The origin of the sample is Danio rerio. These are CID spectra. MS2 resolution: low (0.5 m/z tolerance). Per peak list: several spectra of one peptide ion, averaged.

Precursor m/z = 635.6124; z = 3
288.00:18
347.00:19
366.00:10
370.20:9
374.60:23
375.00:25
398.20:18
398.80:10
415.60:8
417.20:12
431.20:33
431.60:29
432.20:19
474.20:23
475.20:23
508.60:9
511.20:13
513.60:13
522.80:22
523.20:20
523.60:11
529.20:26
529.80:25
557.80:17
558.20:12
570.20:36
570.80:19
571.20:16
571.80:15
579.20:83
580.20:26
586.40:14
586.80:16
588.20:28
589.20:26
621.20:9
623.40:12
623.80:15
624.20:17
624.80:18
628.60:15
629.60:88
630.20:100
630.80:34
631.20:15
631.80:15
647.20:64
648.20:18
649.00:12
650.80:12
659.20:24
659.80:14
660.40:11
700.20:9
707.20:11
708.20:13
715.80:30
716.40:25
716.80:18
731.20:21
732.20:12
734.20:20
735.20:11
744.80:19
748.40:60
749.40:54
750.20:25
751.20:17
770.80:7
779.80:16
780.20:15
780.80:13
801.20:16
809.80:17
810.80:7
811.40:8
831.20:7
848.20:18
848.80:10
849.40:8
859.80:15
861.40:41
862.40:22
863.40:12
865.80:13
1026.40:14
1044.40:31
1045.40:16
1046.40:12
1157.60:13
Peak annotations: y3 417.20, y4 474.20, y6 748.40, y7 861.40, y7++ 431.20, y9++ 529.20, y10++ 557.80, y11++ 586.40, y14++ 715.80, y15++ 779.80, y16++ 859.80, b3 347.00, b4 475.20, b6 647.20, b7 734.20, b9 848.20, b11 1044.40, b11++ 522.80, b12++ 579.20, b15++ 744.80, y15-H2O++ 770.80, b9-NH3 831.20, b11-H2O 1026.40, b12-H2O++ 570.20, b6 iso1 648.20, b7 iso1 735.20, y7 iso1 862.40, b11 iso1 1045.40
Best hit: DAC(+57.02)QGDSGGPVIC(+57.02)NGELR
P(correct): 0.99
Mods: carbamidomethylation on C3 and carbamidomethylation on C13 | Elemental formula: C74H121N25O30S2 | Theoretical neutral mass: 1903.8153 Da | Intensity explained: 38% | Bonds covered: 11 of 17